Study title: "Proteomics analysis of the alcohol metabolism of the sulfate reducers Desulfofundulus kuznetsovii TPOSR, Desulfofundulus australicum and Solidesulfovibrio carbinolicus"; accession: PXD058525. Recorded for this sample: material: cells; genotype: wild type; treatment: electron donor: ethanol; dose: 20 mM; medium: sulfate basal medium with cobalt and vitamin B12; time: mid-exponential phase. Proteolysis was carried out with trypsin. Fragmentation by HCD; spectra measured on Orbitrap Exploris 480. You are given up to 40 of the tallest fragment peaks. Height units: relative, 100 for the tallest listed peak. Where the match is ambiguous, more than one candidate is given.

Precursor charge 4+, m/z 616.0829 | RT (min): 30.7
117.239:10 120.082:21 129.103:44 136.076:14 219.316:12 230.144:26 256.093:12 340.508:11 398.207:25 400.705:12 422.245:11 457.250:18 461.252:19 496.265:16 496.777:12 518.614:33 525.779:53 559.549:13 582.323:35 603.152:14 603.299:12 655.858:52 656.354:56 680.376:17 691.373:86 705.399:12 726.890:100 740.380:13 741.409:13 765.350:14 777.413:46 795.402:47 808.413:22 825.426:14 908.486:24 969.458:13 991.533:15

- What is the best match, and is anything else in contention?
  ILGHSTADLTAAFLHLPEDQRR (99%)

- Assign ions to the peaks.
  immonium F 120.082, y3++ 230.144, b8++ 398.207, y6++ 400.705, y7++ 457.250, y11+++ 461.252, b10-H2O++ 496.265, y13+++ 518.614, y8++ 525.779, y9++ 582.323, y10++ 655.858, y10++ M+1 656.354, b7 680.376, y11++ 691.373, y12++ 726.890, y13++ 777.413, b8 795.402, b9 908.486, b10-H2O 991.533

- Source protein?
  Molybdenum-pterin-binding protein (C3Y92_17140, A0A4P6HNP0, Solidesulfovibrio carbinolicus), residues 184 to 205.